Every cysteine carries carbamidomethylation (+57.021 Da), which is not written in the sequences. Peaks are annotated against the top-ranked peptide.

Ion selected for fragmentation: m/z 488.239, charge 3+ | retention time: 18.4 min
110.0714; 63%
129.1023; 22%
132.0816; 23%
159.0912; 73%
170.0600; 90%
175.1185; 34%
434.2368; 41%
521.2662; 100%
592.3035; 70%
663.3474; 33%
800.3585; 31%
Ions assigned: y1 at 175.1185, y4 at 434.2368, y5 at 521.2662, y6 at 592.3035, y7 at 663.3474, b6 at 800.3585, immonium W at 159.0912
Top candidate: WARQEEAASSATR
Probability correct: 90%
Runners-up: none close
Modified residues: none
Elemental formula: C60H95N21O22
Calculated mass: 1461.6961 Da

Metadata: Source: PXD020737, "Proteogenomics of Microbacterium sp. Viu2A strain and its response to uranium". Material from Microbacterium sp. was analysed. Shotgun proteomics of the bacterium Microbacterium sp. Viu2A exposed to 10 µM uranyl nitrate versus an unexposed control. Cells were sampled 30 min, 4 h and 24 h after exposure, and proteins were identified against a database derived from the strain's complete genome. Experimental condition: strain: Viu2A. The digesting enzyme was trypsin. The spectra were recorded on Q Exactive HF.